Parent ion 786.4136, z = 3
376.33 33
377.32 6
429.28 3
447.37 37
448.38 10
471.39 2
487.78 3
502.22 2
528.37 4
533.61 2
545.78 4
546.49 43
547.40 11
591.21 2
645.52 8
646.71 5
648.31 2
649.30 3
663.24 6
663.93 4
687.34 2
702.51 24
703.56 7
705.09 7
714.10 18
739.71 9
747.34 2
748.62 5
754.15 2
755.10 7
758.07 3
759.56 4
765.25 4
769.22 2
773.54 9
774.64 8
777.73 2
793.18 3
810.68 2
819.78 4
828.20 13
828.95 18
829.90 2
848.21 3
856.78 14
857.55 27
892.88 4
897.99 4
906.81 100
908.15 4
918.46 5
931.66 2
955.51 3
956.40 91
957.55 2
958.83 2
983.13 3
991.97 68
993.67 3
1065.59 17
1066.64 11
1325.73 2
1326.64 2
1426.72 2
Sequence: (+229.16)-GLATDAC(+57.02)M(+15.99)PYTSAAGVVAK(+229.16) (confidence 0.99)
PTMs: a TMT 6/10/11-plex tag on the N-terminus, carbamidomethylation on C7, oxidation on M8 and a TMT 6/10/11-plex tag on K19
Chemical formula: C96[13C]8H171N23[15N]2O32S2
Precursor mass error: +0.7 ppm
Bonds covered: 11 of 18
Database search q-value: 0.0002
Source protein: Gut-specific cysteine proteinase (PAPYR_6315, A0ABQ8UFJ1)
Order not fixed by the main ion series: G1-A3, T4-C7, P9-Y10, S12-A13
Annotated peaks:
- y1 +K(+229.16), 376.33
- y2 +A, 447.37
- y3 +V, 546.49
- y4 +V, 645.52
- y5 +G, 702.51
- y6 +A, 773.54
- y8 +SA, 931.66
- b3 +(+229.16)-GLA, 471.39
- b7, 918.46
- b8 +M(+15.99), 1065.59
- b10 +PY, 1325.73
- b11 +T, 1426.72
- b11++, 714.10
- b14++ +SAA, 828.20
- b15++ +G, 856.78
- b16++ +V, 906.81
- b17++ +V, 956.40
- b18++ +A, 991.97
- y2-H2O, 429.28
- y3-H2O, 528.37
- y1 13C, 377.32
- y2 13C, 448.38
- y3 13C, 547.40
- y5 13C, 703.56
- b8 13C, 1066.64
- b10 13C, 1326.64

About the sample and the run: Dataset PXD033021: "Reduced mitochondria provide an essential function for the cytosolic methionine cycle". The sample originates from Paratrimastix pyriformis. Sample details: material: cells; tmt channels: differential centrifugation subcellular fractions (LOPIT). Proteins were digested with trypsin. Instrument and fragmentation method: Orbitrap Fusion, CID. Low-resolution MS/MS; allow 0.5 m/z on fragment masses.